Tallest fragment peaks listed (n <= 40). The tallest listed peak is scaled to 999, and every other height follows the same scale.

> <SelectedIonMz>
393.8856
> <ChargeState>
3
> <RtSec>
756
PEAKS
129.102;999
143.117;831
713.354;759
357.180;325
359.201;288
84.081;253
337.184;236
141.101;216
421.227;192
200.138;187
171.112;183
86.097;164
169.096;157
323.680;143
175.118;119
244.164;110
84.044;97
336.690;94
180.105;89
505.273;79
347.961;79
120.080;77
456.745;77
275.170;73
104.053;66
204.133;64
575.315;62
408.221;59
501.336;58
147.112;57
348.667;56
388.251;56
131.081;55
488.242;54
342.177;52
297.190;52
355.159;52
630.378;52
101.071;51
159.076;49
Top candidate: AVPAKPQEPSR (high)
Modified residues: none; Mass error: -4.9 ppm; Cleavages seen: 7 of 10; Source protein: Uncharacterized protein (NITMOv2_1058, A0A0K2G9F8); Observed mass: 1178.635 Da
Interpreted peaks: 84.044 immonium E-18; 84.081 immonium K-17; 101.071 immonium Q; 141.101 PA-28 internal; 143.117 a2; 169.096 PA internal; 171.112 b2; 175.118 y1; 180.105 y3(2+); 200.138 AK internal; 297.190 PAK internal; 337.184 y9(3+); 342.177 y3-17; 348.667 y6-17(2+); 355.159 PQE internal; 357.180 y6(2+); 359.201 y3; 421.227 y7(2+); 456.745 y8(2+); 488.242 y4; 505.273 y9(2+); 713.354 y6

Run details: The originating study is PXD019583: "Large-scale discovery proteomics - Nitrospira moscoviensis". Material from Nitrospira moscoviensis was analysed. Sample conditions: run type: fraction series; strain: M-1; genome: NZ_CP011801.1; material: cells; medium: NOB mineral salts medium with nitrite; setting: membrane bioreactor, steady state; extract: soluble protein fraction, high pH reversed-phase fractionated; fraction: high pH fraction 2. The protein sample was treated with trypsin for digestion. Which instrument? Q Exactive.